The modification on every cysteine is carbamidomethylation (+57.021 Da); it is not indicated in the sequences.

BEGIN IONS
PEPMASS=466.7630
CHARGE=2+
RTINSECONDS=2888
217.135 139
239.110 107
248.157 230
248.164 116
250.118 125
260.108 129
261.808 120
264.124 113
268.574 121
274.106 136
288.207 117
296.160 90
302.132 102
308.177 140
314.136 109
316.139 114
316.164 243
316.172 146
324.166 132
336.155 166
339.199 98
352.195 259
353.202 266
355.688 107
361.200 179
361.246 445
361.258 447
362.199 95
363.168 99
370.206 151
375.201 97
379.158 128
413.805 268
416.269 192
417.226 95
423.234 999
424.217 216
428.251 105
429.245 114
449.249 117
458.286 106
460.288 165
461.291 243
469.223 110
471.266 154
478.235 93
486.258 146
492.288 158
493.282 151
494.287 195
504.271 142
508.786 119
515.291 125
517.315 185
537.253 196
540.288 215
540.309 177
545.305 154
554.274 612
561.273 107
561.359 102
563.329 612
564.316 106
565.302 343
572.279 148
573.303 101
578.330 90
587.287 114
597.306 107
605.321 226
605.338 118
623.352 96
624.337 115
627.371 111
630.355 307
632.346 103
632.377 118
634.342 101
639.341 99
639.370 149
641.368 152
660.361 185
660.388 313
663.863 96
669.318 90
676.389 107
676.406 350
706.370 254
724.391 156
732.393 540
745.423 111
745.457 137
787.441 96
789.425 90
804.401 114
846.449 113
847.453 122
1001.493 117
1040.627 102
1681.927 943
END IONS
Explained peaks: 248.157 y2+ +TK; 361.246 y3+ +L; 492.288 y4+ +M; 563.329 y5+ +A; 676.406 y6+ +L; 370.206 b3+ +QQL; 572.279 b5+ +AM; 545.305 y5-H2O+; 787.441 y7-NH3+; 239.110 b2-H2O+; 352.195 b3-H2O+; 423.234 b4-H2O+; 424.217 b4-NH3+; 554.274 b5-H2O+
Top hit: QQLAMLTK 99%
PTMs: none | Elemental formula: C40H73N11O12S | Precursor mass error: -5.0 ppm | Matched intensity: 25% | Bonds covered: 5 of 7 | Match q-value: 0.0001 | Protein's organism: Schizosaccharomyces pombe | Precursor neutral mass: 931.511 Da | Order taken from the database: T7-K8

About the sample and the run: In terms of species, the sample is from Schizosaccharomyces pombe 927. Sample details: material: mitochondria; extract: anti-cMyc immunoprecipitate. Proteolytic enzyme: trypsin. Which instrument? timsTOF Pro.